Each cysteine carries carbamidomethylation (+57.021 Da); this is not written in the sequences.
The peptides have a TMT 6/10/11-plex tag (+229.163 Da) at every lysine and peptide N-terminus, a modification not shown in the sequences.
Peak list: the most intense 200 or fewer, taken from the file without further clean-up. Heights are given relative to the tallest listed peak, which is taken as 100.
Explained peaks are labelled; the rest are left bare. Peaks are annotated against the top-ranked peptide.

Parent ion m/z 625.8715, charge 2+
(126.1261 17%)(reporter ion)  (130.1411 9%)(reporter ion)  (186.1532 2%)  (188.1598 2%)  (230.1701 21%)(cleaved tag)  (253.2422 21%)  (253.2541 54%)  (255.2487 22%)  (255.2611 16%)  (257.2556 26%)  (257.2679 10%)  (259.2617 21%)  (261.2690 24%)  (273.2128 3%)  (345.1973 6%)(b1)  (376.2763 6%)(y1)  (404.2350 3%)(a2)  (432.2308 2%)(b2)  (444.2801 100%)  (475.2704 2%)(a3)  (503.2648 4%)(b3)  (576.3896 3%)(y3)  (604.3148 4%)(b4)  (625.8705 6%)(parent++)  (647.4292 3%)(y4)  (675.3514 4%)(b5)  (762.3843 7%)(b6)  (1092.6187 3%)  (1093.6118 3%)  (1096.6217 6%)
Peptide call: DSATASLK
Assignment confidence: 0.90
Chemical formula: C48[13C]8H97N11[15N]2O18 | Mass error: +0.1 ppm | Neutral mass: 1249.728 Da

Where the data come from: This one is from Mytilus galloprovincialis. Sample details: material: oocytes; multiplexed conditions: seawater control, DMSO 1.5 M, ethylene glycol 1.5 M, each cryoprotectant with flash freezing or monitored slow freezing; fraction: 4. Digestion was done with trypsin. Tandem mass spectra were obtained on LTQ Orbitrap Elite.